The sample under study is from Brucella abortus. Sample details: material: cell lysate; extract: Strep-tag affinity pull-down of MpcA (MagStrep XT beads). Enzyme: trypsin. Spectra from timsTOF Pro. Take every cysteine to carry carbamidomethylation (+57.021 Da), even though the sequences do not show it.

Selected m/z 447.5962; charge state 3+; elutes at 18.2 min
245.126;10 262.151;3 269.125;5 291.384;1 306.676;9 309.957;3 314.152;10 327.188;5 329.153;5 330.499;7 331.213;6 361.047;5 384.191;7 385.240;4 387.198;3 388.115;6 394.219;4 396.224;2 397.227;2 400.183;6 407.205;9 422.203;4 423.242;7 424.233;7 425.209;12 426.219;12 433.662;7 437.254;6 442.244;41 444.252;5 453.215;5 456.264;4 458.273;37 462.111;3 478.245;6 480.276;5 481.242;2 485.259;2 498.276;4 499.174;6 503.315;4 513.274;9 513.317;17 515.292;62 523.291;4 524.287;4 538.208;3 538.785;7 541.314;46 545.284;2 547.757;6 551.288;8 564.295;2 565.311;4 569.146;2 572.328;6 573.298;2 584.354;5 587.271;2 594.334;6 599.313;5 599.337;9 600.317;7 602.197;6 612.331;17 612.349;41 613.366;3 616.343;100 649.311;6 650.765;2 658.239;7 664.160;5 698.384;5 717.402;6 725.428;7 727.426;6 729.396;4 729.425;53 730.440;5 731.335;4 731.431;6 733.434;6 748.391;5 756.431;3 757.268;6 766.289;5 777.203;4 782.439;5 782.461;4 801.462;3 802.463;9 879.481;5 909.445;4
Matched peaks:
- y2-NH3, 245.126
- y2, 262.151
- b7++, 306.676
- b5-H2O, 424.233
- b5-NH3, 425.209
- b5, 442.244
- y4, 458.273
- y5-NH3, 498.276
- a6, 513.317
- y5, 515.292
- b6-H2O, 523.291
- b6-NH3, 524.287
- b6, 541.314
- a7, 584.354
- b7-H2O, 594.334
- y6-NH3, 599.313
- b7, 612.349
- y6, 616.343
- b8, 725.428
- y7, 729.425
- y8-H2O, 782.461
Best hit: KGAGQVAITGPVSR
Match probability: 0.99
PTMs: none
Elemental formula: C57H101N19O18
Precursor error: +7.1 ppm
Share of listed intensity explained: 56%
Cleavages seen: 7 of 13
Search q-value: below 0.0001
Protein match: Riboflavin biosynthesis protein RibD (ribD, Q57DY3)
Protein's organism: Brucella abortus
Observed mass: 1339.767 Da